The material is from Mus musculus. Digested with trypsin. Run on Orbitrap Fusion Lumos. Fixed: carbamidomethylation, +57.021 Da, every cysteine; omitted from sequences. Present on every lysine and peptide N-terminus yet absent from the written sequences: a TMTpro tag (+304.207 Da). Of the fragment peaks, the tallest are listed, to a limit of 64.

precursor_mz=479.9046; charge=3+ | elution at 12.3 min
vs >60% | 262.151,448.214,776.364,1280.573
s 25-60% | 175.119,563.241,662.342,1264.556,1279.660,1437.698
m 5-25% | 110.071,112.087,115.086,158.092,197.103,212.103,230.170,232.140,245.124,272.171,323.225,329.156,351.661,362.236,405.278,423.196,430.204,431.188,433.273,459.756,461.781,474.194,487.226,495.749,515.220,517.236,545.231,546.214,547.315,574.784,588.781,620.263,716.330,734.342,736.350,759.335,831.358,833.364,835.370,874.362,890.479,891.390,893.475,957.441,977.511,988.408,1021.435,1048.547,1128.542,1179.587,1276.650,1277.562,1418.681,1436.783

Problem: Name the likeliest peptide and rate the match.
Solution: GANDGRN[Deamidated]GESR (99%)

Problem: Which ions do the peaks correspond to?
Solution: 112.09 immonium R-NH3; 158.09 y1-NH3; 175.12 y1; 245.12 y2-NH3; 262.15 y2; 329.16 int. DGR; 351.66 y6-NH3²⁺; 362.24 b1; 405.28 a2; 430.20 y4-H2O; 431.19 y4-NH3; 433.27 b2; 448.21 y4; 495.75 b7²⁺; 545.23 y5-H2O; 546.21 y5-NH3; 547.32 b3; 563.24 y5; 588.78 b9²⁺; 662.34 b4; 759.34 y7-NH3; 776.36 y7; 874.36 y8-NH3; 891.39 y8; 988.41 y9-NH3; 1437.70 precursor

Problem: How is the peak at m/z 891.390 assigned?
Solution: It is y8 at m/z 891.390: the last 8 residues (DGRNGESR), charge 1+.

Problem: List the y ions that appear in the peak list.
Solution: y1, y2, y4, y5, y7 and y8.

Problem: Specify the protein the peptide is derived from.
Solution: ATP-dependent RNA helicase DDX42 (Ddx42, Q810A7), residues 871 to 881.